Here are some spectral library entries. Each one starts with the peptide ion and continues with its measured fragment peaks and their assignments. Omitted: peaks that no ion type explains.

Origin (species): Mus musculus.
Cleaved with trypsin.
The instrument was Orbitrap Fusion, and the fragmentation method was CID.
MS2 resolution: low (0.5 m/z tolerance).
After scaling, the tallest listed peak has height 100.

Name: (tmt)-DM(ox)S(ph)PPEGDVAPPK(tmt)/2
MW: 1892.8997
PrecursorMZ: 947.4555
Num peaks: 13
345.31 3 b1
376.32 7 y1
473.40 3 y2
561.35 31 b3-H3PO4
570.49 24 y3
641.62 5 y4
898.54 100 prec-H3PO4++
1154.38 2 b8
1226.59 7 b10-H3PO4
1235.65 48 y10
1324.55 15 b10
1325.57 3 b10 iso1
1402.73 2 y11
Posterior probability: 99%

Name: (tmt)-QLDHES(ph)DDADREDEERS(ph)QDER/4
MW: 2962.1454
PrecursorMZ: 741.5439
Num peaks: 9
304.19 10 y2
586.52 3 b3
692.73 94 b15-H2O+++
717.18 100 prec-H3PO4++++
760.95 3 y18-H3PO4+++
822.09 12 y12++
855.03 13 b19-H3PO4+++
887.43 11 b19+++
998.34 2 b15-H3PO4++
Posterior probability: 99%

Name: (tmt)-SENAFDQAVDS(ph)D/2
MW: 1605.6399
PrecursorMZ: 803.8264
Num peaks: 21
318.08 28 y3-H3PO4
416.05 15 y3
446.33 7 b2
515.29 17 y4
586.18 20 y5
631.39 14 b4
714.32 10 y6
731.22 10 y7-H3PO4
754.92 100 prec-H3PO4++
761.40 6 b5-NH3
778.22 30 b5
829.30 11 y7
893.36 10 b6
976.46 16 y8
1021.39 31 b7
1022.45 6 b7 iso1
1030.40 6 y9-NH3
1092.65 36 b8
1093.49 7 b8 iso1
1191.60 63 b9
1306.72 6 b10
Posterior probability: 99%